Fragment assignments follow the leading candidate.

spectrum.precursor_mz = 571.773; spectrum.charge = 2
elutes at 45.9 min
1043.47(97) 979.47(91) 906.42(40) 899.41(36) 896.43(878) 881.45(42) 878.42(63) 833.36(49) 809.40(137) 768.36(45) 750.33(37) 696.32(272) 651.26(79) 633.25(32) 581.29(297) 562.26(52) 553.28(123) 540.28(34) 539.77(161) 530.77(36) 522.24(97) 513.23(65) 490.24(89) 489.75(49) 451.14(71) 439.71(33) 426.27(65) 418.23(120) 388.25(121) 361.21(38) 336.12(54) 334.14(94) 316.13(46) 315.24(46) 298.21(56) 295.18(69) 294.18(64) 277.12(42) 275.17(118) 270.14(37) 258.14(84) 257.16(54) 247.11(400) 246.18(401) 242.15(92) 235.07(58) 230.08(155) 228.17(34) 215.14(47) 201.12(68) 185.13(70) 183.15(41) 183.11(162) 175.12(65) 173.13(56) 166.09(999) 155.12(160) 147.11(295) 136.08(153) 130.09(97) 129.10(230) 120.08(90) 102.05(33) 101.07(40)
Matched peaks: 129.10 y1-H2O, 130.09 y1-NH3, 136.08 Y immonium, 147.11 y1, 173.13 int SL-CO, 183.11 b2-CH4SO, 201.12 int SL, 228.17 y2-H2O, 235.07 int M(+15.99)S, 246.18 y2, 247.11 b2, 270.14 b3-CH4SO, 316.13 b3-H2O, 334.14 b3, 336.12 int DYG, 361.21 y3, 418.23 y4, 439.71 y8-H2O^2+, 451.14 int DYGD, 490.24 y9-CH4SO^2+, 513.23 y9-H2O^2+, 522.24 y9^2+, 539.77 p-CH4SO^2+, 562.26 b5, 581.29 y5, 696.32 y6, 809.40 y7, 833.36 b8-CH4SO, 878.42 y8-H2O, 896.43 y8, 979.47 y9-CH4SO, 1043.47 y9
Candidate: VM(+15.99)SLDYGDVK
ID confidence: firm, 99%
Modified residues: oxidation on M2
Elemental formula: C49H79N11O18S
Bonds covered: 9 of 9
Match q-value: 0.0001
Source protein: NTF2 domain-containing protein (AXG93_1593s1500, A0A176WNK1)
Position in protein: 71-80
Observed mass: 1141.531 Da
Order taken from the database: none

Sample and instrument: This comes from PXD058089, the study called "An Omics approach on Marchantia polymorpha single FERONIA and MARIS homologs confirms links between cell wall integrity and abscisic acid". The sample under study is from Marchantia polymorpha. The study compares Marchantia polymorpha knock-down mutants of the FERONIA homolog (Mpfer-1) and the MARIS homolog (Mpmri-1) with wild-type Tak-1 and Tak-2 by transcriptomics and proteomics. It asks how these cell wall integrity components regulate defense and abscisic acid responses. Sample details: run type: fraction series; material: thallus with rhizoids; pooled conditions: Tak-1, Tak-2, Mpfer-1, Mpmri-1; extract: strong cation exchange fractionation; fraction: SCX fraction 5. enzyme=trypsin. The fragmentation method was HCD, and the measurements were made on Q Exactive Plus.